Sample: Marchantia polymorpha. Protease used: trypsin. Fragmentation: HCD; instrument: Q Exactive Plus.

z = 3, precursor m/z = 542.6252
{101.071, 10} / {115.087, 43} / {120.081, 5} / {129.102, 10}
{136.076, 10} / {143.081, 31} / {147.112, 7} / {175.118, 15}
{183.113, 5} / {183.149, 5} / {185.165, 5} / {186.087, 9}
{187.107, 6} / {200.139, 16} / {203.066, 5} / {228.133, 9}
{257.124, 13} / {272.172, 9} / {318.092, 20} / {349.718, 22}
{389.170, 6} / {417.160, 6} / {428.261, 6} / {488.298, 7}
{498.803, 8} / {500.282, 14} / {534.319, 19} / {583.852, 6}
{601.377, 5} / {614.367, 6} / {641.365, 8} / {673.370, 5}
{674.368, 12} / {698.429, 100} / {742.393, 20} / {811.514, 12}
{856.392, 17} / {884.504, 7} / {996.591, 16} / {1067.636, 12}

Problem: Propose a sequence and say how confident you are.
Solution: AASDDVAGQIPLANKR
Match probability: 0.99

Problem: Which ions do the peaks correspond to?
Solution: Imm-Q 101.07, a2 115.09, b2 143.08, y1 175.12, int GQ 186.09, int SD 203.07, int VAG 228.13, int AGQ 257.12, int SDD 318.09, y6^2 349.72, int SDDV 417.16, y4 488.30, y9^2 498.80, y10^2 534.32, y11^2 583.85, y5 601.38, y12^2 641.37, y6 698.43, y14^2 742.39, y7 811.51, y9 996.59, y10 1067.64

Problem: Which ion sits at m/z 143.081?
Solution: At m/z 143.081 the ion is b2, which denotes the first 2 residues (AA), charge 1+.